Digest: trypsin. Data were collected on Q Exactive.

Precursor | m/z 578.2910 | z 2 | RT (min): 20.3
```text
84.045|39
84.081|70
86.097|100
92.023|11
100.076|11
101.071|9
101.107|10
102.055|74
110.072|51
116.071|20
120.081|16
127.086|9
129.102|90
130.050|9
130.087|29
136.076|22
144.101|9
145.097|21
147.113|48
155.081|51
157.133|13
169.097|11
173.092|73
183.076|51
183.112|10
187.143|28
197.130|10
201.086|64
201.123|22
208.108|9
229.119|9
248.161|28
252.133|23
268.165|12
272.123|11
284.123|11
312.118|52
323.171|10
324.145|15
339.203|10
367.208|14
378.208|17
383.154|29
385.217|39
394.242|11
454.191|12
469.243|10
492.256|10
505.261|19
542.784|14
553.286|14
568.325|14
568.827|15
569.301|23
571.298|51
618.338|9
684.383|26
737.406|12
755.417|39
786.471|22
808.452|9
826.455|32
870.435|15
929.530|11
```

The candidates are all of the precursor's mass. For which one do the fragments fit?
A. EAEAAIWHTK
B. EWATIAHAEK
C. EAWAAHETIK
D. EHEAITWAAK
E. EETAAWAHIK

Final answer: A, EAEAAIWHTK. Matching the b and y ions to the spectrum gives 9 for A, 2 for B, 3 for C, 1 for D and 1 for E.

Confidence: 0.90
What each peak is: 86.097 -> imm L/I, 129.102 -> y(1)-H2O, 102.055 -> a(1), 173.092 -> a(2), 84.081 -> imm K-NH3, 201.086 -> b(2), 312.118 -> b(3)-H2O, 571.298 -> y(4), 183.076 -> b(2)-H2O, 110.072 -> imm H, 147.113 -> y(1), 84.045 -> imm E-H2O, 385.217 -> y(3), 755.417 -> y(6), 826.455 -> y(7), 130.087 -> y(1)-NH3, 383.154 -> b(4)-H2O, 248.161 -> y(2), 684.383 -> y(5), 505.261 -> y(9)-NH3++, 378.208 -> y(6)++, 324.145 -> int WH, 367.208 -> y(3)-H2O, 553.286 -> y(4)-H2O, 737.406 -> y(6)-H2O, 454.191 -> b(5)-H2O, 272.123 -> int AEA, 469.243 -> y(8)-H2O++, 101.107 -> imm K, 808.452 -> y(7)-H2O